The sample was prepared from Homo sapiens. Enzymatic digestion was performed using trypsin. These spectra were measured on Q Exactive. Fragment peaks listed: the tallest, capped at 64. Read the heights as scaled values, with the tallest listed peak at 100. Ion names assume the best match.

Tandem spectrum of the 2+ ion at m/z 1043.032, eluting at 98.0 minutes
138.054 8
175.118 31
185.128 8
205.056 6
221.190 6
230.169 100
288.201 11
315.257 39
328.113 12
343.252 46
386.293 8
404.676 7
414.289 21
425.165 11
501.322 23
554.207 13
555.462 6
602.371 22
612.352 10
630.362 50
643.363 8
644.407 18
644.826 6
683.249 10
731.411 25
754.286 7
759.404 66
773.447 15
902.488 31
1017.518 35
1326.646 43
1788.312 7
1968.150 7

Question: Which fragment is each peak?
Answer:
230.169	whole tag
759.404	b5
630.362	b4
343.252	b1
1326.646	y12
315.257	a1
1017.518	y9
175.118	y1
902.488	y8
731.411	a5
501.322	b3
602.371	a4
414.289	b2
644.407	y6
773.447	y7
554.207	int. PPDDE
328.113	int. PDD
425.165	int. PPDD
288.201	y2
683.249	int. PPDDEE
612.352	b4-H2O
386.293	a2
185.128	int. AL

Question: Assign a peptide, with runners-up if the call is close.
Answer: [+229.1629]-LASEEPPDDEEALATIR
How sure: secure
Close rivals: none found

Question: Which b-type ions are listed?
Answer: b1, b2, b3, b4 and b5.

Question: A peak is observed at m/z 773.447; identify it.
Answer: The ion y7 accounts for m/z 773.447: the last 7 residues (EALATIR), charge 1+.

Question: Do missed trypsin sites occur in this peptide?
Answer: No site was missed.